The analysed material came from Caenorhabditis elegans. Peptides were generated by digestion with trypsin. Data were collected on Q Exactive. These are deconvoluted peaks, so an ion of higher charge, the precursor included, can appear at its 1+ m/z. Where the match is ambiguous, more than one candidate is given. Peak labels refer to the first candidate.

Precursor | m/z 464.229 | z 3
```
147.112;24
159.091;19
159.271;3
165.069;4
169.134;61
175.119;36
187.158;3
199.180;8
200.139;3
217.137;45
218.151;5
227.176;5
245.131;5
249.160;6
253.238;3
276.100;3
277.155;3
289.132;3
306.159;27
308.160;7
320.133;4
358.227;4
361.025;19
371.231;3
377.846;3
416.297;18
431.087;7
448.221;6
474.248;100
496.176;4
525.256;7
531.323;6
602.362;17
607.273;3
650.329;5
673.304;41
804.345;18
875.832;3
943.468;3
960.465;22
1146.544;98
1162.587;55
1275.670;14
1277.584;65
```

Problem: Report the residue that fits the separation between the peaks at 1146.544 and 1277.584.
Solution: It works out to 131.040, which fits methionine (M) (residue mass 131.040).

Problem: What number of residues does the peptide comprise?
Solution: 11 residues in total.

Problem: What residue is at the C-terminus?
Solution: Arginine [R].

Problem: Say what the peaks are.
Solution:
159.091	W immonium
175.119	y1+
217.137	a2+
245.131	b2+
289.132	y2-NH3+
306.159	y2+
474.248	y4+
960.465	y8+
1146.544	y9+
1277.584	y10+

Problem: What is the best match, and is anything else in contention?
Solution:
* IMWSQRDPAMR, probability 99%

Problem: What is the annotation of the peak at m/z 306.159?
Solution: For m/z 306.159, the assignment is y2+: the last 2 residues (MR), charge 1+.

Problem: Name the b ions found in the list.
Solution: b2.

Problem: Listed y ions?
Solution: y1, y2, y4, y8, y9 and y10.

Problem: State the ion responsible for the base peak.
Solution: m/z 474.248 represents y4+, namely the last 4 residues (PAMR), charge 1+.